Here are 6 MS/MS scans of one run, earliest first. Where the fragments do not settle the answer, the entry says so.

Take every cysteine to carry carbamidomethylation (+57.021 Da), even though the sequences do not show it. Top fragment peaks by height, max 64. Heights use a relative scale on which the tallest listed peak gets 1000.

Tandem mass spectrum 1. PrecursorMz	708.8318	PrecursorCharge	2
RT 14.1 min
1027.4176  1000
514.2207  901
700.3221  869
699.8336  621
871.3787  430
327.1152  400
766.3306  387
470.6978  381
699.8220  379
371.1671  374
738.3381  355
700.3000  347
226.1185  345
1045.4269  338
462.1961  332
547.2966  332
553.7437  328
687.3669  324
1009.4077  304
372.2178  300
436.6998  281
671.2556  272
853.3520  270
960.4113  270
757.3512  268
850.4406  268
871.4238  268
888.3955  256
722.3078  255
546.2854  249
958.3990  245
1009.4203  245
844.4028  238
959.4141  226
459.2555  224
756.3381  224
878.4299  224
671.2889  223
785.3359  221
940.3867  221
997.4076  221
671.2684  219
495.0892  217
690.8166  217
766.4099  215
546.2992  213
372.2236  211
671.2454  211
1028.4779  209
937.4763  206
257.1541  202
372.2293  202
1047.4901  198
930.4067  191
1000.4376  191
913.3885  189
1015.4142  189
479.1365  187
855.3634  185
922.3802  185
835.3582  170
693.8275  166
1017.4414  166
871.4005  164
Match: RY[Phospho]PSSISSSPQK - 0.85
Labelled peaks:
1027.4176  1000 = b9-H2O
514.2207  901 = b9-H2O²⁺
700.3221  869 = precursor-NH3²⁺
699.8336  621 = ?
871.3787  430 = b7
327.1152  400 = ?
766.3306  387 = b6-H2O
470.6978  381 = b8-H2O²⁺
699.8220  379 = precursor-H2O²⁺
371.1671  374 = ?
738.3381  355 = ?
700.3000  347 = ?
226.1185  345 = ?
1045.4269  338 = b9
462.1961  332 = ?
547.2966  332 = ?
553.7437  328 = ?
687.3669  324 = ?
1009.4077  304 = ?
372.2178  300 = ?
436.6998  281 = ?
671.2556  272 = b5
853.3520  270 = b7-H2O
960.4113  270 = ?
757.3512  268 = ?
850.4406  268 = ?
871.4238  268 = ?
888.3955  256 = ?
722.3078  255 = ?
546.2854  249 = y5
958.3990  245 = b8
1009.4203  245 = ?
844.4028  238 = ?
959.4141  226 = ?
459.2555  224 = y4
756.3381  224 = ?
878.4299  224 = ?
671.2889  223 = ?
785.3359  221 = ?
940.3867  221 = b8-H2O
997.4076  221 = ?
671.2684  219 = ?
495.0892  217 = ?
690.8166  217 = ?
766.4099  215 = ?
546.2992  213 = ?
372.2236  211 = y3
671.2454  211 = ?
1028.4779  209 = ?
937.4763  206 = ?
257.1541  202 = ?
372.2293  202 = ?
1047.4901  198 = ?
930.4067  191 = a8
1000.4376  191 = ?
913.3885  189 = ?
1015.4142  189 = ?
479.1365  187 = ?
855.3634  185 = ?
922.3802  185 = ?
835.3582  170 = ?
693.8275  166 = ?
1017.4414  166 = a9
871.4005  164 = ?

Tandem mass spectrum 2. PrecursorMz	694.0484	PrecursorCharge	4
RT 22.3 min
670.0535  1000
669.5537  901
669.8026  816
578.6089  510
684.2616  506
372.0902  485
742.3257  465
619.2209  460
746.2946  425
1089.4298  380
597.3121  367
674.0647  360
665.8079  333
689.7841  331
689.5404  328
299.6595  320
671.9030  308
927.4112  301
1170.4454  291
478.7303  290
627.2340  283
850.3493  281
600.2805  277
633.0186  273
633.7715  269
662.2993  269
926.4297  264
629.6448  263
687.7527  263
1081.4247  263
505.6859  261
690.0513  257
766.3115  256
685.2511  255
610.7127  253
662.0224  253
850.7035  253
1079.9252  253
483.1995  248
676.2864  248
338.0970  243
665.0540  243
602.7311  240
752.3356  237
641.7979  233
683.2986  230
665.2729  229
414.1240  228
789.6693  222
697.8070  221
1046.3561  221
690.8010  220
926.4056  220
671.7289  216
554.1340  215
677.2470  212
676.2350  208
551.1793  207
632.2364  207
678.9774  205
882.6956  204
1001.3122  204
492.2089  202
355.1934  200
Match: KPECGS[Phospho]WDVSHQPETADTAHGVER - 0.40; KPECGSWDVS[Phospho]HQPETADTAHGVER - 0.15
The peaks do not settle the modification site.
Labelled peaks, taking the likeliest candidate:
670.0535  1000 = precursor-H3PO4⁴⁺ iso2
669.5537  901 = precursor-H3PO4⁴⁺
669.8026  816 = precursor-H3PO4⁴⁺ iso1
578.6089  510 = y16³⁺
684.2616  506 = ?
372.0902  485 = ?
742.3257  465 = ?
619.2209  460 = ?
746.2946  425 = b12²⁺
1089.4298  380 = ?
597.3121  367 = y5
674.0647  360 = ?
665.8079  333 = ?
689.7841  331 = precursor-NH3⁴⁺
689.5404  328 = precursor-H2O⁴⁺
299.6595  320 = ?
671.9030  308 = ?
927.4112  301 = ?
1170.4454  291 = ?
478.7303  290 = ?
627.2340  283 = ?
850.3493  281 = ?
600.2805  277 = ?
633.0186  273 = ?
633.7715  269 = ?
662.2993  269 = ?
926.4297  264 = ?
629.6448  263 = ?
687.7527  263 = ?
1081.4247  263 = ?
505.6859  261 = ?
690.0513  257 = ?
766.3115  256 = ?
685.2511  255 = ?
610.7127  253 = ?
662.0224  253 = y23⁴⁺
850.7035  253 = ?
1079.9252  253 = b19-H2O²⁺
483.1995  248 = ?
676.2864  248 = ?
338.0970  243 = ?
665.0540  243 = ?
602.7311  240 = ?
752.3356  237 = ?
641.7979  233 = y12²⁺
683.2986  230 = ?
665.2729  229 = ?
414.1240  228 = ?
789.6693  222 = ?
697.8070  221 = ?
1046.3561  221 = ?
690.8010  220 = ?
926.4056  220 = ?
671.7289  216 = ?
554.1340  215 = ?
677.2470  212 = ?
676.2350  208 = ?
551.1793  207 = ?
632.2364  207 = ?
678.9774  205 = y18³⁺
882.6956  204 = ?
1001.3122  204 = ?
492.2089  202 = ?
355.1934  200 = b3

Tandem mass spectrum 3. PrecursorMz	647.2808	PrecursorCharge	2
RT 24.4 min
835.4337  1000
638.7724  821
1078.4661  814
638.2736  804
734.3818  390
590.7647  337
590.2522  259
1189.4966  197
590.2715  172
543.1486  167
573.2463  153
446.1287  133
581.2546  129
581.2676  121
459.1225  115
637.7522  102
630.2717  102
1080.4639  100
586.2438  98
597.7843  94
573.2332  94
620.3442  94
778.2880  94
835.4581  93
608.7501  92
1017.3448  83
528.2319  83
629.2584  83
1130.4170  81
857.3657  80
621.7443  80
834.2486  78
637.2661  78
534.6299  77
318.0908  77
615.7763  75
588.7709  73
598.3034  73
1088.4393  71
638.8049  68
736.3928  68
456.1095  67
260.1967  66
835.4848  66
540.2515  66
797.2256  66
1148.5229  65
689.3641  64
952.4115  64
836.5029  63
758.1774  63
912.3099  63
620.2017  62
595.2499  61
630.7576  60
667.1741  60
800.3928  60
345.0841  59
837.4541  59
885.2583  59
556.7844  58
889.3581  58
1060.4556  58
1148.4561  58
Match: NTY[Phospho]TNCSLIK - 0.99
Labelled peaks:
835.4337  1000 = y7
638.7724  821 = precursor-NH3²⁺
1078.4661  814 = y8
638.2736  804 = precursor-H2O²⁺
734.3818  390 = y6
590.7647  337 = ?
590.2522  259 = y9²⁺
1189.4966  197 = ?
590.2715  172 = ?
543.1486  167 = b4-NH3
573.2463  153 = ?
446.1287  133 = TY[Phospho]T internal
581.2546  129 = y9-H2O²⁺
581.2676  121 = ?
459.1225  115 = b3
637.7522  102 = ?
630.2717  102 = ?
1080.4639  100 = ?
586.2438  98 = ?
597.7843  94 = ?
573.2332  94 = ?
620.3442  94 = y5
778.2880  94 = ?
835.4581  93 = ?
608.7501  92 = ?
1017.3448  83 = b8-NH3
528.2319  83 = ?
629.2584  83 = ?
1130.4170  81 = b9-NH3
857.3657  80 = ?
621.7443  80 = ?
834.2486  78 = b6
637.2661  78 = ?
534.6299  77 = ?
318.0908  77 = ?
615.7763  75 = ?
588.7709  73 = ?
598.3034  73 = ?
1088.4393  71 = ?
638.8049  68 = ?
736.3928  68 = ?
456.1095  67 = ?
260.1967  66 = y2
835.4848  66 = ?
540.2515  66 = ?
797.2256  66 = ?
1148.5229  65 = ?
689.3641  64 = ?
952.4115  64 = ?
836.5029  63 = ?
758.1774  63 = ?
912.3099  63 = ?
620.2017  62 = ?
595.2499  61 = ?
630.7576  60 = ?
667.1741  60 = ?
800.3928  60 = ?
345.0841  59 = TY[Phospho] internal
837.4541  59 = ?
885.2583  59 = ?
556.7844  58 = ?
889.3581  58 = ?
1060.4556  58 = y8-H2O
1148.4561  58 = ?

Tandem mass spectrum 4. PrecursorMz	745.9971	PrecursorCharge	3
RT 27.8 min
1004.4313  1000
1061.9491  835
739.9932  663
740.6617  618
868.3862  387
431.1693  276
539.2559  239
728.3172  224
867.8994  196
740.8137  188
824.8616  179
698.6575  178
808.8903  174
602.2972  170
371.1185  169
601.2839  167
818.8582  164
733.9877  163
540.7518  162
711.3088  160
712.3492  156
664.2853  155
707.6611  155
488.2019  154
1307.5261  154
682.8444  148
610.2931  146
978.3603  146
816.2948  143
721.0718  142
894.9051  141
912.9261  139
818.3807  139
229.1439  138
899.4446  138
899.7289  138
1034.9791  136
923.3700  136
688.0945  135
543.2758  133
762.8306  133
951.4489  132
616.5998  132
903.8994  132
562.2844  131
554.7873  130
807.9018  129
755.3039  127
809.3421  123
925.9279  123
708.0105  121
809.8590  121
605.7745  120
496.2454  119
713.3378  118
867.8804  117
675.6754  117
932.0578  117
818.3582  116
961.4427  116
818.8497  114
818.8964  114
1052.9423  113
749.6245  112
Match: LDSDAVNTIESQSVS[Phospho]PDHNK - 0.70; LDSDAVNTIESQS[Phospho]VSPDHNK - 0.10; LDSDAVNTIES[Phospho]QSVSPDHNK - 0.05
The peaks do not settle the modification site.
Labelled peaks, taking the likeliest candidate:
1004.4313  1000 = y18²⁺
1061.9491  835 = y19²⁺
739.9932  663 = precursor-H2O³⁺
740.6617  618 = ?
868.3862  387 = ?
431.1693  276 = b4
539.2559  239 = ?
728.3172  224 = ?
867.8994  196 = ?
740.8137  188 = ?
824.8616  179 = ?
698.6575  178 = ?
808.8903  174 = ?
602.2972  170 = ?
371.1185  169 = ?
601.2839  167 = b6
818.8582  164 = y14²⁺ iso1
733.9877  163 = ?
540.7518  162 = y10-H3PO4²⁺
711.3088  160 = ?
712.3492  156 = y13-H3PO4²⁺
664.2853  155 = ?
707.6611  155 = ?
488.2019  154 = ?
1307.5261  154 = y11
682.8444  148 = ?
610.2931  146 = y5
978.3603  146 = ?
816.2948  143 = ?
721.0718  142 = ?
894.9051  141 = y16-NH3²⁺
912.9261  139 = ?
818.3807  139 = ?
229.1439  138 = ?
899.4446  138 = ?
899.7289  138 = ?
1034.9791  136 = ?
923.3700  136 = ?
688.0945  135 = ?
543.2758  133 = ?
762.8306  133 = ?
951.4489  132 = ?
616.5998  132 = ?
903.8994  132 = ?
562.2844  131 = ?
554.7873  130 = ?
807.9018  129 = ?
755.3039  127 = ?
809.3421  123 = y14-H2O²⁺
925.9279  123 = ?
708.0105  121 = ?
809.8590  121 = ?
605.7745  120 = ?
496.2454  119 = ?
713.3378  118 = precursor-H3PO4³⁺
867.8804  117 = y15²⁺
675.6754  117 = ?
932.0578  117 = ?
818.3582  116 = y14²⁺
961.4427  116 = ?
818.8497  114 = ?
818.8964  114 = y15-H3PO4²⁺
1052.9423  113 = y19-H2O²⁺
749.6245  112 = ?

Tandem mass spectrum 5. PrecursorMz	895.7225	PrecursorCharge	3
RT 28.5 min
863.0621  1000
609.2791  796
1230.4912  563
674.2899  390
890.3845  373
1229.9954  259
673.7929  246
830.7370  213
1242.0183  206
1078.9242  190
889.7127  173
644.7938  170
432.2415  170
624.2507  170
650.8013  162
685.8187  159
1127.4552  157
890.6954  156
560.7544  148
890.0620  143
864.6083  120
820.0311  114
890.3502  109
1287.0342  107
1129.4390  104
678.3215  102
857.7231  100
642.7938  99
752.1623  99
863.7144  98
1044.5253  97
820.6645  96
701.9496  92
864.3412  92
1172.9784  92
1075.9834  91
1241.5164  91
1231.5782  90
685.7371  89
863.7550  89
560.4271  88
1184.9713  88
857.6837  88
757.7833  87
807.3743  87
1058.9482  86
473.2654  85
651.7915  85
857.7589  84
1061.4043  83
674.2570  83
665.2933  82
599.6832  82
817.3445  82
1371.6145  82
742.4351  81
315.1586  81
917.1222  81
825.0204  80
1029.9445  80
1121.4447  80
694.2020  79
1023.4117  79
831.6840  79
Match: LLNSTNREDEDT[Phospho]PPNS[Phospho]PNVDLGK - 0.90
Labelled peaks:
863.0621  1000 = precursor-H3PO4³⁺
609.2791  796 = y11²⁺
1230.4912  563 = y21²⁺ iso1
674.2899  390 = ?
890.3845  373 = ?
1229.9954  259 = y21²⁺
673.7929  246 = ?
830.7370  213 = ?
1242.0183  206 = b21²⁺ iso1
1078.9242  190 = y18²⁺
889.7127  173 = precursor-H2O³⁺
644.7938  170 = ?
432.2415  170 = y4
624.2507  170 = ?
650.8013  162 = y12-H3PO4²⁺
685.8187  159 = b12-H3PO4²⁺
1127.4552  157 = b19²⁺
890.6954  156 = ?
560.7544  148 = y10²⁺
890.0620  143 = ?
864.6083  120 = ?
820.0311  114 = ?
890.3502  109 = ?
1287.0342  107 = ?
1129.4390  104 = y19²⁺
678.3215  102 = ?
857.7231  100 = ?
642.7938  99 = ?
752.1623  99 = ?
863.7144  98 = ?
1044.5253  97 = ?
820.6645  96 = ?
701.9496  92 = ?
864.3412  92 = ?
1172.9784  92 = y20²⁺
1075.9834  91 = ?
1241.5164  91 = b21²⁺
1231.5782  90 = ?
685.7371  89 = ?
863.7550  89 = ?
560.4271  88 = ?
1184.9713  88 = b20²⁺
857.6837  88 = ?
757.7833  87 = ?
807.3743  87 = ?
1058.9482  86 = ?
473.2654  85 = ?
651.7915  85 = ?
857.7589  84 = ?
1061.4043  83 = ?
674.2570  83 = ?
665.2933  82 = ?
599.6832  82 = ?
817.3445  82 = ?
1371.6145  82 = ?
742.4351  81 = ?
315.1586  81 = ?
917.1222  81 = ?
825.0204  80 = ?
1029.9445  80 = y18-H3PO4²⁺
1121.4447  80 = ?
694.2020  79 = ?
1023.4117  79 = ?
831.6840  79 = ?

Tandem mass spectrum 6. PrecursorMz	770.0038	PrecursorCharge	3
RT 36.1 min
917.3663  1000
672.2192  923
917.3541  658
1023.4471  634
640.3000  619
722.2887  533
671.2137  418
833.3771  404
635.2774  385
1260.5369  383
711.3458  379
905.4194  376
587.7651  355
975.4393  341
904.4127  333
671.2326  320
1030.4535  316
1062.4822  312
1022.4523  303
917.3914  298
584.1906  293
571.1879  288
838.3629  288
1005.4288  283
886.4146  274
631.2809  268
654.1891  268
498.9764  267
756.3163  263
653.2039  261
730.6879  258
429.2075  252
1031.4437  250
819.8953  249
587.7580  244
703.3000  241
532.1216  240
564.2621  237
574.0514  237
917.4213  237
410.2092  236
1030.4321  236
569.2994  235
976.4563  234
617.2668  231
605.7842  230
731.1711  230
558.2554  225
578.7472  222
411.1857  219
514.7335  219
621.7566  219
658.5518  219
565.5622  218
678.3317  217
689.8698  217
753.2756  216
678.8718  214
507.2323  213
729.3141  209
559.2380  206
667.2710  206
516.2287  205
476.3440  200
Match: YTPSGQAGAAASESLFVSNHAY[Phospho] - 0.90
Labelled peaks:
917.3663  1000 = ?
672.2192  923 = ?
917.3541  658 = y7
1023.4471  634 = ?
640.3000  619 = ?
722.2887  533 = ?
671.2137  418 = y5
833.3771  404 = b9
635.2774  385 = ?
1260.5369  383 = b14-H2O
711.3458  379 = ?
905.4194  376 = b10 iso1
587.7651  355 = ?
975.4393  341 = b11
904.4127  333 = b10
671.2326  320 = ?
1030.4535  316 = ?
1062.4822  312 = b12
1022.4523  303 = y20²⁺
917.3914  298 = ?
584.1906  293 = y4
571.1879  288 = ?
838.3629  288 = ?
1005.4288  283 = ?
886.4146  274 = b10-H2O
631.2809  268 = ?
654.1891  268 = y5-NH3
498.9764  267 = ?
756.3163  263 = ?
653.2039  261 = y5-H2O
730.6879  258 = ?
429.2075  252 = ?
1031.4437  250 = y8 iso1
819.8953  249 = ?
587.7580  244 = ?
703.3000  241 = ?
532.1216  240 = ?
564.2621  237 = ?
574.0514  237 = ?
917.4213  237 = ?
410.2092  236 = ?
1030.4321  236 = y8
569.2994  235 = ?
976.4563  234 = ?
617.2668  231 = b6-NH3
605.7842  230 = ?
731.1711  230 = ?
558.2554  225 = ?
578.7472  222 = ?
411.1857  219 = ?
514.7335  219 = ?
621.7566  219 = ?
658.5518  219 = ?
565.5622  218 = ?
678.3317  217 = ?
689.8698  217 = ?
753.2756  216 = ?
678.8718  214 = ?
507.2323  213 = ?
729.3141  209 = y13-H2O²⁺
559.2380  206 = y9²⁺
667.2710  206 = y11²⁺
516.2287  205 = ?
476.3440  200 = ?

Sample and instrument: Taxonomy: Homo sapiens. Sample conditions: strain: HEK293T; material: cell lysate; extract: TiO2 phosphopeptide enrichment. Enzymatic digestion was performed using trypsin.